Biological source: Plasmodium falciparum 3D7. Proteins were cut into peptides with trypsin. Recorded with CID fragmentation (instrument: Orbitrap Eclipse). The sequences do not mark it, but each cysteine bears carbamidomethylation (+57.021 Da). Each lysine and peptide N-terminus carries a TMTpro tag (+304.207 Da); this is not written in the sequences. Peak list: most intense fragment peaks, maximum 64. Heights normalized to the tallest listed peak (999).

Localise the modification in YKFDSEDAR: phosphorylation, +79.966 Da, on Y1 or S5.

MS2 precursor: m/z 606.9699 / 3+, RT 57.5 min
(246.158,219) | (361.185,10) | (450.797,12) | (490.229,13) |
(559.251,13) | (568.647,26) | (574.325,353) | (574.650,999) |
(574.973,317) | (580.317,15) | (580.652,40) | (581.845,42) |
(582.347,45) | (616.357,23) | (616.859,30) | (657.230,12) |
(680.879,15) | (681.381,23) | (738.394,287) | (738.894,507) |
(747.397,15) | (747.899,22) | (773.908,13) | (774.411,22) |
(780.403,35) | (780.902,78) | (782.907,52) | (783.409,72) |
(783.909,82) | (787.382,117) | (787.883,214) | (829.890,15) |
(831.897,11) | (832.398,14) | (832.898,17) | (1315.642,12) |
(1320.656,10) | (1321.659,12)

The modification is on S5: YKFDS(ph)EDAR. The signal assigned to b2^2 at 450.797, b4^2 at 581.845 and y5 at 657.230 is compatible with S5 and not with Y1.

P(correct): 99%
Peaks accounted for:
m/z 738.89: b7-98^2+i
m/z 738.39: b7-98^2
m/z 246.16: y2
m/z 787.88: b7^2+i
m/z 787.38: b7^2
m/z 582.35: b4^2+i
m/z 581.85: b4^2
m/z 616.86: b5-98^2+i
m/z 616.36: b5-98^2
m/z 681.38: b6-98^2+i
m/z 774.41: b8-98^2+i
m/z 680.88: b6-98^2
m/z 490.23: y4
m/z 559.25: y5-98
m/z 773.91: b8-98^2
m/z 657.23: y5
m/z 450.80: b2^2
m/z 361.19: y3